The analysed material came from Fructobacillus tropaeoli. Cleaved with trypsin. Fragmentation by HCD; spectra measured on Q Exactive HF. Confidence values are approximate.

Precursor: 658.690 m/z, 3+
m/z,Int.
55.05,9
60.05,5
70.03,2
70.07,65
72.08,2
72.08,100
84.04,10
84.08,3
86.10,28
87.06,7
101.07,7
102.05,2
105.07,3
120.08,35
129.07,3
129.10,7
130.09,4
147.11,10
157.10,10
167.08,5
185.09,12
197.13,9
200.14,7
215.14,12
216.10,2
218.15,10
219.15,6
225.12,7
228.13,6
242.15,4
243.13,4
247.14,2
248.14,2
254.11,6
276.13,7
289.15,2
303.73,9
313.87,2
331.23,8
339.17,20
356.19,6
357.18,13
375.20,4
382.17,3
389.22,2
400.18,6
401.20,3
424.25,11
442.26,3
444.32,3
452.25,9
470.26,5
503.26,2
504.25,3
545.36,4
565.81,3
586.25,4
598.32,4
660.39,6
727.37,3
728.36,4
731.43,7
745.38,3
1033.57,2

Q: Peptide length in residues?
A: Its length is 18 residues.

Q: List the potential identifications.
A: ELNIQFVPSSQADTILAK [99%]

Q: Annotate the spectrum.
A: 60.05 (imm. S), 70.07 (imm. P), 72.08 (imm. V), 84.04 (imm. E-18), 84.08 (imm. K-17), 86.10 (imm. L/I), 87.06 (imm. N), 101.07 (imm. Q), 102.05 (a(1)), 120.08 (imm. F), 129.10 (y(1)-18), 130.09 (y(1)-17), 147.11 (y(1)), 157.10 (int. PS-28), 167.08 (int. PS-18), 185.09 (int. PS), 197.13 (int. VP), 200.14 (y(2)-18), 215.14 (a(2)), 218.15 (y(2)), 219.15 (int. FV-28), 225.12 (b(2)-18), 228.13 (int. LN), 242.15 (int. IQ), 243.13 (b(2)), 247.14 (int. FV), 248.14 (int. QF-28), 276.13 (int. QF), 331.23 (y(3)), 339.17 (b(3)-18), 356.19 (int. NIQ), 357.18 (b(3)), 375.20 (int. QFV), 389.22 (int. IQF), 400.18 (int. PSSQ), 442.26 (a(4)), 444.32 (y(4)), 452.25 (b(4)-18), 470.26 (b(4)), 503.26 (int. NIQF), 545.36 (y(5)), 565.81 (y(11)^2+), 586.25 (int. PSSQAD), 598.32 (b(5)), 660.39 (y(6)), 727.37 (b(6)-18), 728.36 (b(6)-17), 731.43 (y(7)), 745.38 (b(6)), 1033.57 (y(10))